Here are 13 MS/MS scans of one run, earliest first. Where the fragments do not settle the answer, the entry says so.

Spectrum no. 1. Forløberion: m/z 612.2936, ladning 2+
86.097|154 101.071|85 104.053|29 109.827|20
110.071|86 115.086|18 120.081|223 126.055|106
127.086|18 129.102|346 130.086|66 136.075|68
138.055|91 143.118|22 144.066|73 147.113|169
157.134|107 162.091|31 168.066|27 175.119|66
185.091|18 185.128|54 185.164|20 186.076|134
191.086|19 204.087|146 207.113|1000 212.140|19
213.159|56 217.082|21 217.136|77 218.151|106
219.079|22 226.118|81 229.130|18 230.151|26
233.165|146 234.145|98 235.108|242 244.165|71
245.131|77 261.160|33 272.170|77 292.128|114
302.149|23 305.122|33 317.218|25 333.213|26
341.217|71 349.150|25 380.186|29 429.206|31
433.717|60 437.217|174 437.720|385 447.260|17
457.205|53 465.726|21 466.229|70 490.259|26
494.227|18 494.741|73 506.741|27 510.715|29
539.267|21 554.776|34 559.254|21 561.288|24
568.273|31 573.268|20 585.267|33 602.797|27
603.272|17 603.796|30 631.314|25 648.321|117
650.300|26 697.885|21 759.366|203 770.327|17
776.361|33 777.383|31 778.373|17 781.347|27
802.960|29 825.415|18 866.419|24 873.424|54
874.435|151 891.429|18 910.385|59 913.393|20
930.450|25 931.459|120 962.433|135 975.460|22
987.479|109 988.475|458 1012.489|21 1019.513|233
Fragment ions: y1 +K (147.11), y2 +S (234.15), y6 (650.30), y7 +M (781.35), y8 +E (910.39), b2 +AL (185.13), b5 +QEM (573.27), y1-H2O (129.10), y1-NH3 (130.09), y9-H2O++ (510.72), a2 (157.13), prec-NH3++ (603.27), Imm-L/I (86.10), Imm-Q (101.07), Imm-M (104.05)
Likeliest peptide: ALQEMTDEASK picked at isotope +1 45%

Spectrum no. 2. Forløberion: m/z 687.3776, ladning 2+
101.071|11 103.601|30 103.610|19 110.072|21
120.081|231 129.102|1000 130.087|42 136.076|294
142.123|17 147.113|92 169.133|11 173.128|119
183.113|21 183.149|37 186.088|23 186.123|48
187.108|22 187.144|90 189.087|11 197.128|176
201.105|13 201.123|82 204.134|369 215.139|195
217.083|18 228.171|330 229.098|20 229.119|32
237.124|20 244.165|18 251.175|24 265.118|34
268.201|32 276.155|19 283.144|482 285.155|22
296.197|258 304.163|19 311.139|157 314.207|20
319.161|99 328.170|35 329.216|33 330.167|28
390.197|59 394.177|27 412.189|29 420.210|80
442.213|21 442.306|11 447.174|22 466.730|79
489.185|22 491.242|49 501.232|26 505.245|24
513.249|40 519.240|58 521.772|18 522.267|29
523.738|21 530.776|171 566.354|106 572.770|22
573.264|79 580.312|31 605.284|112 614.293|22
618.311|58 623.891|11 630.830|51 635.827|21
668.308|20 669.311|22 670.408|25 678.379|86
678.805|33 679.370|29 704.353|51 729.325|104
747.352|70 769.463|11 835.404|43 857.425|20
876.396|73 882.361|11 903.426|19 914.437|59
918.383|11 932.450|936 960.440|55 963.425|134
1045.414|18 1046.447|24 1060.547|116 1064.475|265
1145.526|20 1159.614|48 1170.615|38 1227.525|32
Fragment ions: y1 +K (147.11), y2 +G (204.13), y3 +N(deam) (319.16), y4 +T (420.21), y5 +A (491.24), y6 +N (605.28), y7 +V (704.35), y8 +M (835.40), y9 +P (932.45), y9++ (466.73), y10 +K (1060.55), y10++ (530.78), y11 +V (1159.61), y11++ (580.31), y12++ +T (630.83), b2 +LT (215.14), b3 +V (314.21), b4 +K (442.31), b7 +PMV (769.46), b11 (1170.62), y1-H2O (129.10), y1-NH3 (130.09), y2-H2O (186.12), y2-NH3 (187.11), y9-H2O (914.44), y10-H2O++ (521.77), y10-NH3++ (522.27), b2-H2O (197.13), b3-H2O (296.20), a2 (187.14), prec-H2O++ (678.38), int TV-CO (173.13), int TV-H2O (183.11), int NA (186.09), int TN(deam)-CO (189.09), int PM-CO (201.11), int TV (201.12), int TN(deam) (217.08), int VK (228.17), int PM (229.10), int VNA (285.16), int PMV (328.17), int TVK (329.22), int PMVN (442.21), int PMVNA (513.25), int PMVNAT (614.29)
Likeliest peptide: LTVKPMVNATN(deam)GK 99%
Elemental formula: C59H104N16O19S
Theoretical neutral mass: 1372.7384 Da
Cleavages seen: 12 of 12
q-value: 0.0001
Protein: non-specific serine/threonine protein kinase (PSYICH_LOCUS4557, A0A9P0CR31)
Order not fixed by the main ion series: none

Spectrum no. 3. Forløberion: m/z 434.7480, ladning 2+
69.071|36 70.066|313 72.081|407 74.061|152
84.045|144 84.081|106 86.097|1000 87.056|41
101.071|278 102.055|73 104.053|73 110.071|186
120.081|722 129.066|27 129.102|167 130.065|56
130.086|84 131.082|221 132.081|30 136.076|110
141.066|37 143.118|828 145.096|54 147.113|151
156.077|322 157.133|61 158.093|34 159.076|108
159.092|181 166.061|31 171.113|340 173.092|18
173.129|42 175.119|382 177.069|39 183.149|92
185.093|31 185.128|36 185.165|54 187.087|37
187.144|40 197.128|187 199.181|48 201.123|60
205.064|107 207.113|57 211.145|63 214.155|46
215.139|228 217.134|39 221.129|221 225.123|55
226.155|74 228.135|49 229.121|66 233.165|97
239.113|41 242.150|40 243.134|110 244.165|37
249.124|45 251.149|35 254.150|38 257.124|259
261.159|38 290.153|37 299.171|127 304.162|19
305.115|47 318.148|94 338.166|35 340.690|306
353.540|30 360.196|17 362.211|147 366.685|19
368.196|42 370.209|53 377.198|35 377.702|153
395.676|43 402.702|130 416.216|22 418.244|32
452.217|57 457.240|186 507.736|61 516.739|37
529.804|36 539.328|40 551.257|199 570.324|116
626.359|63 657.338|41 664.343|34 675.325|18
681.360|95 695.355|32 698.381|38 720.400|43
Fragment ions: y1 +H (156.08), y2 +T (257.12), y3 +L (370.21), y4 +S (457.24), y4++ (229.12), y5 +L (570.32), y6 +Q (698.38), b2 +AV (171.11), b3 +Q (299.17), y2-H2O (239.11), y6-NH3 (681.36), y6-H2O++ (340.69), a2 (143.12), Imm-V (72.08), Imm-T (74.06), Imm-Q-NH3 (84.05), Imm-L/I (86.10), Imm-Q (101.07), Imm-H (110.07)
Likeliest peptide: AVQLSLTH 99%
Elemental formula: C38H65N11O12
Theoretical neutral mass: 867.4814 Da
Cleavages seen: 6 of 7
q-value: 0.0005
Protein: Cytochrome b-c1 complex subunit 7 (PSYICH_LOCUS14193, A0A9P0GG24)
Order not fixed by the main ion series: A1-V2

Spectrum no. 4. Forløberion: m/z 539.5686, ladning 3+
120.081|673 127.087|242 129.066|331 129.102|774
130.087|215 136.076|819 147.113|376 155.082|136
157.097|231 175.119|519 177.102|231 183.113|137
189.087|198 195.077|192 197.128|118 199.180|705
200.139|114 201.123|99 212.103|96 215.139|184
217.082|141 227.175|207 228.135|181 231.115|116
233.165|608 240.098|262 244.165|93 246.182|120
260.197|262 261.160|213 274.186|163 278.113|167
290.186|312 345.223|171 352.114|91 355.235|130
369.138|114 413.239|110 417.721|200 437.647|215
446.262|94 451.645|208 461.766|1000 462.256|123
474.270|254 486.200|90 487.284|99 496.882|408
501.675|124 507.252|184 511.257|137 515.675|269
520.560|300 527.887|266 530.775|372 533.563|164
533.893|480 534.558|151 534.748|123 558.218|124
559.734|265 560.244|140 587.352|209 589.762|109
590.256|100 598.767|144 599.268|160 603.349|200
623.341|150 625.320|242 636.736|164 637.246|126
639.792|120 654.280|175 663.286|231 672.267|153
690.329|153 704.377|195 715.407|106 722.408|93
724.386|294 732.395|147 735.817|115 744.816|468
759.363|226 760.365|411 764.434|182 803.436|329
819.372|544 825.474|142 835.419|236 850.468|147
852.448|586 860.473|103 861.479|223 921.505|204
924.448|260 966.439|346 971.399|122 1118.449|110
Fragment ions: y1 +R (175.12), y2 +V (274.19), y3 +A (345.22), y4 +E (474.27), y5 +L (587.35), y6 +Q (715.41), y10++ (598.77), y11++ +E (663.29), y12++ +Y (744.82), y12+++ (496.88), y13+++ +A (520.56), b2 +GA (129.07), y10-H2O++ (589.76), y10-NH3++ (590.26), y11-H2O++ (654.28), y12-H2O++ (735.82), prec-H2O+++ (533.56), prec-NH3+++ (533.89), Imm-Y (136.08), y10++ isotope (599.27)
Likeliest peptide: GAYEEGQEQLEAVR, carrying a calcium ion in place of two protons (+37.947 Da) at an undetermined site 90%
Protein: Myosin heavy chain, muscle (PSYICH_LOCUS1747, A0A9P0CBR1)

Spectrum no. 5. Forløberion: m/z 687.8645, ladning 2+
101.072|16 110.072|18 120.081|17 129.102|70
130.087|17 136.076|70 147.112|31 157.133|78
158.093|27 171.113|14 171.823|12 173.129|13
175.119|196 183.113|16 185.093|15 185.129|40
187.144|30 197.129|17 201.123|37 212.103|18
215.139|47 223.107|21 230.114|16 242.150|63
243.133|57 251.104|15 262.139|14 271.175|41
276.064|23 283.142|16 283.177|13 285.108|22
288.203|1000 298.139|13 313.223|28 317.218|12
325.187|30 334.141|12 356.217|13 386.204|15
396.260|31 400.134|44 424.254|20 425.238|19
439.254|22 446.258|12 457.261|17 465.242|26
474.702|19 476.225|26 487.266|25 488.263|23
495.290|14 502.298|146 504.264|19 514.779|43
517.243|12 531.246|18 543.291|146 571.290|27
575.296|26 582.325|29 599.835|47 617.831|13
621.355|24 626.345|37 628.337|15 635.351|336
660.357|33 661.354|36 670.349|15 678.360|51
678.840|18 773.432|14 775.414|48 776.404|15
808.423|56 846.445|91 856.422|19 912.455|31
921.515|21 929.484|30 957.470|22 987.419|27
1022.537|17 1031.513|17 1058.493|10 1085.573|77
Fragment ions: y1 +K (147.11), y2 +D (262.14), y4 +LE (504.26), y6 +GV (660.36), y7 +I (773.43), y9 +EE (1031.51), b2 +IT (215.14), y1-H2O (129.10), y1-NH3 (130.09), y10-H2O++ (571.29), b2-H2O (197.13), b3-H2O (325.19), a2 (187.14), prec-H2O++ (678.36), prec-NH3++ (678.84), Imm-Q (101.07), y6 isotope (661.35)
Likeliest peptide: ITQEEIGVLEDK picked at isotope +1 85%
Elemental formula: C59H100N14O23
Theoretical neutral mass: 1372.7086 Da
Cleavages seen: 7 of 11
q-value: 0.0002
Protein: KASH domain-containing protein (PSYICH_LOCUS12718, A0A9P0D983)
Order not fixed by the main ion series: I1-T2, G7-V8, L9-E10

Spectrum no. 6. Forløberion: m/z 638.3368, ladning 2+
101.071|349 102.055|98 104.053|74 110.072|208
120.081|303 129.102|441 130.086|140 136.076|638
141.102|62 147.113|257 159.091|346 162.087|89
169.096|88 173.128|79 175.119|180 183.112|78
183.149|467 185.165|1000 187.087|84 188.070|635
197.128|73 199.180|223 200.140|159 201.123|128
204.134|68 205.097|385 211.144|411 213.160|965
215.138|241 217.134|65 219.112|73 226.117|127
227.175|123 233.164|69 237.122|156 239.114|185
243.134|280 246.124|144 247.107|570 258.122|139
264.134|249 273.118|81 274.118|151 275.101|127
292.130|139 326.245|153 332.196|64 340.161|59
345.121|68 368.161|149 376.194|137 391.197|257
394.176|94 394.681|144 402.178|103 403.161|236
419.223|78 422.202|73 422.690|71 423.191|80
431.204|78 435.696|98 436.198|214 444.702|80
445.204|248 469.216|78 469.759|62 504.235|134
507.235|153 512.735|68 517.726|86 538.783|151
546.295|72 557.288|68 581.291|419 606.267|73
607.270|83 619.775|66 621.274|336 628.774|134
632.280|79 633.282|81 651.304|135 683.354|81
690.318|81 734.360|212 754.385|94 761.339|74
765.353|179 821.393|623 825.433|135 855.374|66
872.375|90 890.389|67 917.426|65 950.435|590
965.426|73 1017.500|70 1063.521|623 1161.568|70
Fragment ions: y1 +K (147.11), y3 +GQ (332.20), y4 +S (419.22), y6 +TM (651.30), y7 +N (765.35), y10 +PLW (1161.57), y10++ (581.29), b2 +IP (211.14), y1-H2O (129.10), y1-NH3 (130.09), a2 (183.15), Imm-Q (101.07), Imm-M (104.05), Imm-W (159.09)
Likeliest peptide: IPLWNTMSGQK picked at isotope +1 85%
Elemental formula: C57H91N15O16S
Theoretical neutral mass: 1273.6489 Da
Cleavages seen: 7 of 10
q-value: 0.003
Protein: Toll-like receptor (PSYICH_LOCUS4366, A0A9P0G7V2)
Order not fixed by the main ion series: L3-W4, T6-M7, G9-Q10

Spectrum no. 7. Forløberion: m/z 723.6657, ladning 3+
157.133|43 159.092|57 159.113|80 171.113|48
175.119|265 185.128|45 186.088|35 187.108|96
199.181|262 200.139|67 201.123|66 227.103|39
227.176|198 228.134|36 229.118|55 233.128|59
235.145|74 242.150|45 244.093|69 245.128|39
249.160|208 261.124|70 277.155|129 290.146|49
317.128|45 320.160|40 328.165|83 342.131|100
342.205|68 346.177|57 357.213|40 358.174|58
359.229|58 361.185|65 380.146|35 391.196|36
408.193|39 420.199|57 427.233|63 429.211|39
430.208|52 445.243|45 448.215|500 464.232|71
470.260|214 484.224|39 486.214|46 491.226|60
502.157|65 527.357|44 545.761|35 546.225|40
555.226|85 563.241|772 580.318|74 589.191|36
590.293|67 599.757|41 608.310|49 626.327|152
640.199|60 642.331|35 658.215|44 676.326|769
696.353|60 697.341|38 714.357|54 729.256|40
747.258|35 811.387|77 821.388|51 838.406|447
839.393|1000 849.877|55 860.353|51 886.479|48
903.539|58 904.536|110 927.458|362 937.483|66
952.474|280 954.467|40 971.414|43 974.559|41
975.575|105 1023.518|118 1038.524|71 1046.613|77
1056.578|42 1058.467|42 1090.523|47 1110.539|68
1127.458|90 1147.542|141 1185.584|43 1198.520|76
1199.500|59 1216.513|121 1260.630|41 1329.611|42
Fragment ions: y1 +R (175.12), y2 +D (290.15), y3 +A (361.19), y4 +S (448.22), y5 +D (563.24), y6 +L (676.33), y7 +Y (839.39), y7++ (420.20), y8 +L (952.47), y9 +A (1023.52), y10 +S (1110.54), y15++ (849.88), b2 +II (227.18), b3 +D (342.21), b4 +Q (470.26), b6 +PE (696.35), b7 +D (811.39), b8 +C(cam) (971.41), b11 +SSA (1216.51), b12 +L (1329.61), y4-H2O (430.21), y5-NH3 (546.23), y7-H2O (821.39), y11-H2O++ (590.29), b10-H2O (1127.46), b11-H2O (1198.52), b11-NH3 (1199.50), a2 (199.18), int AL-CO (157.13), int AL (185.13), int ID-CO (201.12), int PE (227.10), int ID (229.12), int DQ (244.09), int LY-CO (249.16), int LY (277.16), int PED (342.13), int PEDC(cam) (502.16), int PEDC(cam)S (589.19)
Likeliest peptide: IIDQPEDC(cam)SSALYLDSADR picked at isotope +1 99%
Elemental formula: C90H142N24O36S
Theoretical neutral mass: 2166.9739 Da
Cleavages seen: 16 of 18
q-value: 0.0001
Protein: Obscurin (PSYICH_LOCUS8494, A0A9P0GFX6)
Order not fixed by the main ion series: P5-E6

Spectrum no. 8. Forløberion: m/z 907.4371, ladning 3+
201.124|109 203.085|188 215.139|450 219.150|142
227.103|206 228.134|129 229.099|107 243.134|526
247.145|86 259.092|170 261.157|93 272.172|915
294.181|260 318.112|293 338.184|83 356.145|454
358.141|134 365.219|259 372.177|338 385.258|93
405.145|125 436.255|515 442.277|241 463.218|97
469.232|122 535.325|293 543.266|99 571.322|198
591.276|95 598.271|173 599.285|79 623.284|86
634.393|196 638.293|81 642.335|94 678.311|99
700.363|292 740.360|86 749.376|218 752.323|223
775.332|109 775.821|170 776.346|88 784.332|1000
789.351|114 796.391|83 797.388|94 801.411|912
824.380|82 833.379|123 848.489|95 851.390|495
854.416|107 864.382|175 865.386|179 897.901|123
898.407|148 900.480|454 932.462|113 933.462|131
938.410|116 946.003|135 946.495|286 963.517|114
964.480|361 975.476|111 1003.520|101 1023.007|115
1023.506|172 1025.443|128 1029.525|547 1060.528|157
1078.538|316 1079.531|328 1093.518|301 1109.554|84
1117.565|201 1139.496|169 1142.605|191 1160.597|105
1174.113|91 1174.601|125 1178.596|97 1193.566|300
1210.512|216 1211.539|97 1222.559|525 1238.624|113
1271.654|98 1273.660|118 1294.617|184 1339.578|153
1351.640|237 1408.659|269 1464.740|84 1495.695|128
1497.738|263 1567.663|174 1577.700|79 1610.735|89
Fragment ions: y2 +PR (272.17), y3 +I (385.26), y4 +G (442.28), y5 +E (571.32), y6 +E (700.36), y7 +T (801.41), y8 +V (900.48), y9 +E (1029.53), y10 +I (1142.61), y11 +E (1271.65), y13 +PE (1497.74), y13++ (749.38), b5 (623.28), b6 +E (752.32), b7 +V (851.39), b8 +I (964.48), b9 +E (1093.52), b10 +E (1222.56), b13 +PEE (1577.70), b13++ (789.35), b7-H2O (833.38), a3 (338.18), int EEP (356.15), int IEE (372.18), int IEEP (469.23), int PEEIE (598.27)
Likeliest peptide: EHVQEEVIEEPEEIEVTEEGIPR picked at isotope +1 99%
Elemental formula: C116H183N29O46
Theoretical neutral mass: 2718.2872 Da
Cleavages seen: 16 of 22
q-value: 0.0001
Protein: KASH domain-containing protein (PSYICH_LOCUS12718, A0A9P0D983)
Order not fixed by the main ion series: E1-E5, P11-E12, P22-R23

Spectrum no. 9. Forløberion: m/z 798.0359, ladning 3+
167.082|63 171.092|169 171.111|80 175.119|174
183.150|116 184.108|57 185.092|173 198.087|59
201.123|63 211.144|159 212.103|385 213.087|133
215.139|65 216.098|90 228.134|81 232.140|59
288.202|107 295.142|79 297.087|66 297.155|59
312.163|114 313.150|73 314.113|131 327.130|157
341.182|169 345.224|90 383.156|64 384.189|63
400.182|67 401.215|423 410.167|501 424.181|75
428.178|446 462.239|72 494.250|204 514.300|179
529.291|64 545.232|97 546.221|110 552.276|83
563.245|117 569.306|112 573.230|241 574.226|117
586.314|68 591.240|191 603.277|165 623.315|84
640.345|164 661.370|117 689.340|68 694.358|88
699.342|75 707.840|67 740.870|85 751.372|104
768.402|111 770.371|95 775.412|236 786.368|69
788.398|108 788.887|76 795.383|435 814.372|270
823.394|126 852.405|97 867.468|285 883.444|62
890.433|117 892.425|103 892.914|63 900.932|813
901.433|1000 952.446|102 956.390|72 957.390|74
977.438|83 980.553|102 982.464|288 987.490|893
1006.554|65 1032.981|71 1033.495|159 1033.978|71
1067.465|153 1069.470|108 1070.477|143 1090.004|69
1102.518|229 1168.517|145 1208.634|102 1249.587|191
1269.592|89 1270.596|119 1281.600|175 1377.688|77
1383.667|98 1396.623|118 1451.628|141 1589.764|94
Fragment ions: y1 +R (175.12), y3 +PE (401.22), y4 +L (514.30), y5 +F (661.37), y6 +N (775.41), y7 +D (890.43), y8 +P (987.49), y8++ (494.25), y9 +D (1102.52), y10 +F (1249.59), y11 +K (1377.69), y11++ (689.34), y13 +PD (1589.76), y13++ (795.38), y14++ +N (852.41), y15++ +P (900.93), y16++ +Y (982.46), y17++ +T (1032.98), y18++ +N (1090.00), b2 +DP (213.09), b3 +N (327.13), b4 +T (428.18), b5 +Y (591.24), y3-NH3 (384.19), y15-NH3++ (892.43), b4-H2O (410.17), b5-H2O (573.23), b10-NH3++ (563.25), a2 (185.09), a4 (400.18), int LP-CO (183.15), int PN-CO (184.11), int NT-H2O (198.09), int LP (211.14), int PN (212.10), int NT (216.10), int PNT-H2O (295.14), int PNT (313.15), int PDK (341.18), int PNPD (424.18), int PNPDK (552.28), int PDKFD (603.28), int PNPDKF (699.34), y15++ isotope (901.43)
Likeliest peptide: DPNTYPNPDKFDPDNFLPER picked at isotope +1 99%
Elemental formula: C107H151N27O36
Theoretical neutral mass: 2390.0815 Da
Cleavages seen: 16 of 19
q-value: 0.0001
Protein: Cytochrome P450 (PSYICH_LOCUS5171, A0A9P0CLY5)
Order not fixed by the main ion series: D1-P2, P8-D9, P18-E19

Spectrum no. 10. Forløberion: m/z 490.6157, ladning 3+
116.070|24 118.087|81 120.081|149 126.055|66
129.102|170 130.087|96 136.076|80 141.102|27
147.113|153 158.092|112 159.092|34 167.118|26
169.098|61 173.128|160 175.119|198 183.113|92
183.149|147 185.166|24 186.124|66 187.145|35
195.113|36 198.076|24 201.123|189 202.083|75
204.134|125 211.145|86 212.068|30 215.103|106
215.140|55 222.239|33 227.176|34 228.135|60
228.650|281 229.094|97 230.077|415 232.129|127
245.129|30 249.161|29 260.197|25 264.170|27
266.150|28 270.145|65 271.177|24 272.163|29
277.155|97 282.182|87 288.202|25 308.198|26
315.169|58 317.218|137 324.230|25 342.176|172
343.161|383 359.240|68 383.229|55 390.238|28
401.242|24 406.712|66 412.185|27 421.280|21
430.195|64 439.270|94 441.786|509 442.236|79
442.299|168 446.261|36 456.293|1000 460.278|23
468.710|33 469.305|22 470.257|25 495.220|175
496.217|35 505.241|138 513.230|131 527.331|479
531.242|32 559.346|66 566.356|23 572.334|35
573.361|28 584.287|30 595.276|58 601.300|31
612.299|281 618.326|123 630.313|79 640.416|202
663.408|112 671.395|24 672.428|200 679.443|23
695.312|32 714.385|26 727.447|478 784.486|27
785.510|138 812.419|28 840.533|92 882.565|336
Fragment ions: y1 +R (175.12), y2 +L (288.20), y3 +A (359.24), y4 +P (456.29), y4++ (228.65), y5 +A (527.33), y5++ (264.17), y6 +L (640.42), y7 +S (727.45), y8 +I (840.53), b2 +(cam)-GD (230.08), b3 +I (343.16), b4 +S (430.20), b5 +T (531.24), b6 +V (630.31), y1-NH3 (158.09), y2-NH3 (271.18), y4-NH3 (439.27), b2-H2O (212.07), b4-H2O (412.19), b5-H2O (513.23), b6-H2O (612.30), b8-H2O (812.42), a2 (202.08), a3 (315.17), int AP-CO (141.10), int AP (169.10), int IS-CO (173.13), int IS-H2O (183.11), int IS (201.12), int LAP (282.18), int ISTV (401.24)
Likeliest peptide: (cam)-GDISTVISLAPALR 75%

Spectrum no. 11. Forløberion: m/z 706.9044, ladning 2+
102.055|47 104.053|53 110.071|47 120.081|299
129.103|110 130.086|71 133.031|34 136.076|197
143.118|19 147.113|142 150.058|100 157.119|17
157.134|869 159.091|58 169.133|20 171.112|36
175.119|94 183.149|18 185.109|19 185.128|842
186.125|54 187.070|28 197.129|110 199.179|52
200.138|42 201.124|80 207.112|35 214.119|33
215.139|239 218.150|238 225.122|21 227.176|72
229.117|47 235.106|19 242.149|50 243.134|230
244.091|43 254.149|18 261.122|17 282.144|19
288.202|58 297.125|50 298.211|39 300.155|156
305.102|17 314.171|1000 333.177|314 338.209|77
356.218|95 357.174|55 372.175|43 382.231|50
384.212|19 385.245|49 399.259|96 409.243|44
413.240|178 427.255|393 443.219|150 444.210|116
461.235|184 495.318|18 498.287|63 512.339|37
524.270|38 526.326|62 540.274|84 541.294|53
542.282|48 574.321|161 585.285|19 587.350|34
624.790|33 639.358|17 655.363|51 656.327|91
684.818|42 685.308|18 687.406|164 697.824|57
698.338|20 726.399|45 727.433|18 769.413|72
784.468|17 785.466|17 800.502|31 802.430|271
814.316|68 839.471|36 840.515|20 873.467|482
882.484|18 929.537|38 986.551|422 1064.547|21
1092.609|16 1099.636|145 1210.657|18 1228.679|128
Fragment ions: y1 +K (147.11), y2 +A (218.15), y3 +N(deam) (333.18), y4 +Q (461.24), y5 +I (574.32), y6 +I (687.41), y7 +D (802.43), y8 +A (873.47), y9 +L (986.55), y10 +I (1099.64), y11 +E (1228.68), b2 +AI (185.13), b3 +E (314.17), b4 +I (427.26), b7 +LAD (726.40), y1-H2O (129.10), y1-NH3 (130.09), y2-H2O (200.14), y2-NH3 (201.12), y4-NH3 (444.21), y11-H2O (1210.66), b4-H2O (409.24), a2 (157.13), a4 (399.26), int AD (187.07), int IL-CO (199.18), int IE-CO (215.14), int IE-H2O (225.12), int IL (227.18), int DI (229.12), int IQ (242.15), int IE (243.13), int QN(deam) (244.09), int ILA (298.21), int LAD (300.16), int IEI-H2O (338.21), int IEI (356.22), int IQN(deam) (357.17), int ILAD (413.24), Imm-E (102.06)
Likeliest peptide: AIEILADIIQN(deam)AK 99%
Elemental formula: C63H109N15O21
Theoretical neutral mass: 1411.7922 Da
Cleavages seen: 11 of 12
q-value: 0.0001
Protein: Mitochondrial-processing peptidase subunit beta (PSYICH_LOCUS8300, A0A9P0CSJ0)
Order not fixed by the main ion series: A1-I2

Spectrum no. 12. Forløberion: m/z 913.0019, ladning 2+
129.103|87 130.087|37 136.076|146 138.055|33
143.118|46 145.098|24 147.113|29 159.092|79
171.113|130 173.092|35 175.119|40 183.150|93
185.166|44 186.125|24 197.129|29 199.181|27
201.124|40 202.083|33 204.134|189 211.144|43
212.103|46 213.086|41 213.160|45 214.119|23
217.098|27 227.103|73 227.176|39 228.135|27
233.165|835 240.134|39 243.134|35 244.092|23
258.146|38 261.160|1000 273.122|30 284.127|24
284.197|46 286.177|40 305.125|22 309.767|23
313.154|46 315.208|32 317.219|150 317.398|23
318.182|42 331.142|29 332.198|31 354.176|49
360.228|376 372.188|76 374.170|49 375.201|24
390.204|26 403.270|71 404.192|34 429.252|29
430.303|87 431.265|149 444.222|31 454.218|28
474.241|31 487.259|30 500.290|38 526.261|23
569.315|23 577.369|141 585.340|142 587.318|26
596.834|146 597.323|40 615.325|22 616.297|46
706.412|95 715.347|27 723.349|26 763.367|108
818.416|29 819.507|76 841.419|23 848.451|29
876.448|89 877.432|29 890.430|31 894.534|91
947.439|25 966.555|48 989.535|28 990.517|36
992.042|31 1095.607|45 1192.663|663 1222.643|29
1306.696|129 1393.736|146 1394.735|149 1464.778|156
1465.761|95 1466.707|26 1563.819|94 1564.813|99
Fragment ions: y1 +K (147.11), y2 +G (204.13), y3 +L (317.22), y4 +L (430.30), y5 +F (577.37), y6 +E (706.41), y9 +EFL (1095.61), y10 +P (1192.66), y10++ (596.83), y11 +N (1306.70), y12 +S (1393.74), y13 +A (1464.78), b2 +FI (261.16), b3 +V (360.23), b4 +A (431.27), y1-H2O (129.10), y1-NH3 (130.09), y2-H2O (186.13), b5-H2O (500.29), a2 (233.17), a4 (403.27), int VA-CO (143.12), int VA (171.11), int IV-CO (185.17), int LL-CO (199.18), int SN (202.08), int NP (212.10), int IV (213.16), int PE (227.10), int LL (227.18), int VAS-H2O (240.13), int LE (243.13), int VAS (258.15), int ASN (273.12), int IVA (284.20), int VASN (372.19), int PEF (374.17), int EFL (390.20), int PEFL (487.26), int PEFLE (616.30), int PEFLEF (763.37), y12 isotope (1394.74)
Likeliest peptide: FIVASNPEFLEFLLGK picked at isotope +1 99%
Elemental formula: C89H134N18O23
Theoretical neutral mass: 1822.9869 Da
Cleavages seen: 12 of 15
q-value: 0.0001
Protein: Cytochrome P450 (PSYICH_LOCUS8502, A0A9P0CYY6)
Order not fixed by the main ion series: F1-I2, E8-L10

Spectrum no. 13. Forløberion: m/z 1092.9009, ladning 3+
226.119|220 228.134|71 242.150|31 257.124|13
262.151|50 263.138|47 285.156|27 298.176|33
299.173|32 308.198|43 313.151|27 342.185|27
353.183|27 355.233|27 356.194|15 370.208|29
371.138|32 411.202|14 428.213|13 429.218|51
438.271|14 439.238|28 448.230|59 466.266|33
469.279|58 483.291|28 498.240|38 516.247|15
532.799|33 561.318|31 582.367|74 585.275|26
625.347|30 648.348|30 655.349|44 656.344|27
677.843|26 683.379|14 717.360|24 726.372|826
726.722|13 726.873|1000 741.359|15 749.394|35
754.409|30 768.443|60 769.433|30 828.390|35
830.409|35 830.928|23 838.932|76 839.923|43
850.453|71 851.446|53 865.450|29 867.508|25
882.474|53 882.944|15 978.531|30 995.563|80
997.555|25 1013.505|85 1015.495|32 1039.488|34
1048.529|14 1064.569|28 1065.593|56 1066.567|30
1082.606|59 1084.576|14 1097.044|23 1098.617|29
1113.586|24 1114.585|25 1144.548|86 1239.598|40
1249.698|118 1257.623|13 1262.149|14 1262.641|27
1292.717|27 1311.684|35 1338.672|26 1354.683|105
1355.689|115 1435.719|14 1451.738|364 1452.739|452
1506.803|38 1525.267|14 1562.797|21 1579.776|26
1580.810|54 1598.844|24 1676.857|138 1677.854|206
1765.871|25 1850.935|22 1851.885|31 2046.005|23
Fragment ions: y6 (683.38), y8 +LA (867.51), y12 (1249.70), y12++ (625.35), y15 +GSI (1506.80), y25++ (1262.15), y26++ +V (1311.68), y30++ (1525.27), b2 +NI (228.13), b3 +A (299.17), b4 +E (428.21), b6 +NL (655.35), b7 +V (754.41), b8-H2O (865.45), y25++ isotope (1262.64)
Likeliest peptide: NIAENLVEDGATLQ(deam)MGIGSIPDAVLAALTNHK 55%; or NIAENLVEDGATLQMGIGSIPDAVLAALTNHK picked at isotope +1 5%
Either deamidation, or the instrument picked a heavier isotope.

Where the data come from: organism=Psylliodes chrysocephalus. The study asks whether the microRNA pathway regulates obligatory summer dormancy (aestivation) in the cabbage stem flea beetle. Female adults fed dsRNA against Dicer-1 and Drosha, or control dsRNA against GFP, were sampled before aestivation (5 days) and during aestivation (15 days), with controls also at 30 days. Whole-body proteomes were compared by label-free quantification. The sample: material: whole body, adult females (pool of 4). Enzymatic digestion was performed using trypsin. Data were collected with HCD fragmentation on Q Exactive.